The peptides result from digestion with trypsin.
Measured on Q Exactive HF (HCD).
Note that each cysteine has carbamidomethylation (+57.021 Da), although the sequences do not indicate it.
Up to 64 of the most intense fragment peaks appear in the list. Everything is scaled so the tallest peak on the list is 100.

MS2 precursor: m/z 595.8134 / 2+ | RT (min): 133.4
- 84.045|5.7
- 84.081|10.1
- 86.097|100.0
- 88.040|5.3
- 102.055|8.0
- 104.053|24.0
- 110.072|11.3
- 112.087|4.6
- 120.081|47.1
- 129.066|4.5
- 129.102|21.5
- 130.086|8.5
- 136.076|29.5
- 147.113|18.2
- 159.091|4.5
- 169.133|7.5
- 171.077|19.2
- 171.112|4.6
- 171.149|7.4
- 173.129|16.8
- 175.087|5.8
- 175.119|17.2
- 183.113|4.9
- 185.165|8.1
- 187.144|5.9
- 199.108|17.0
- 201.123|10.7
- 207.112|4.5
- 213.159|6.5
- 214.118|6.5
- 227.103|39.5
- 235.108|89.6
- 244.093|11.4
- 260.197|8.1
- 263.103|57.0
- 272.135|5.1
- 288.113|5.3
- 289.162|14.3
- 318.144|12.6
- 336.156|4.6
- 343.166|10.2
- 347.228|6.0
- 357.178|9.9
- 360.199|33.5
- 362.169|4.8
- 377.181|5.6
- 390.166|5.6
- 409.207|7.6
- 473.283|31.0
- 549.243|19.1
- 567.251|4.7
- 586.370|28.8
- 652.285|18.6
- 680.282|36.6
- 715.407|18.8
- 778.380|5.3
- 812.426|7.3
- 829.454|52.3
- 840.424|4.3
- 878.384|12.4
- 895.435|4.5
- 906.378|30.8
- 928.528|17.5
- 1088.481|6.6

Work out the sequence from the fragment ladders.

Neutral mass 1189.612 Da (precursor m/z 595.8134, 2+).

y ions read from the C-terminal end; the starting point is water plus a proton (19.018):
y1 175.119: +156.101 = R
y ion 289.162: +114.043 = maybe N, or G + G
y ion 360.199: +71.037 = A
y ion 473.283: +113.084 = L/I
y ion 586.370: +113.087 = L/I
y ion 715.407: +129.037 = E
y ion 829.454: +114.047 = N
y ion 928.528: +99.074 = V
What is left from the last y ion to MH+: 262.09 = a mass that would fit D + F, or M + M

b fragments, read from the N-terminus, starting with one proton (1.007):
b2 263.103: +262.096 = a mass that would fit D + F, or M + M
b3 362.169: +99.066 = V

The steps fix {262.096}VNELLA{114.043}R, where a mass stands for residues that they leave open. L is written for L/I.

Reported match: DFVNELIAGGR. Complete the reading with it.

- DF: calculated 262.095, observed 262.096
- GG: calculated 114.043, observed 114.043
The whole peptide comes to 1189.609 Da, against 1189.612 measured.

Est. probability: 99%
Fragment assignments:
mz,ion
84.05,Imm-E-18
86.10,Imm-L/I
88.04,a(1)
102.06,Imm-E
112.09,Imm-R-17
120.08,Imm-F
129.07,internal-AG
175.12,y(1)
214.12,internal-VN
235.11,a(2)
244.09,internal-NE
263.10,b(2)
272.14,y(3)-17
289.16,y(3)
357.18,internal-NEL
360.20,y(4)
362.17,b(3)
473.28,y(5)
586.37,y(6)
715.41,y(7)
812.43,y(8)-17
829.45,y(8)
928.53,y(9)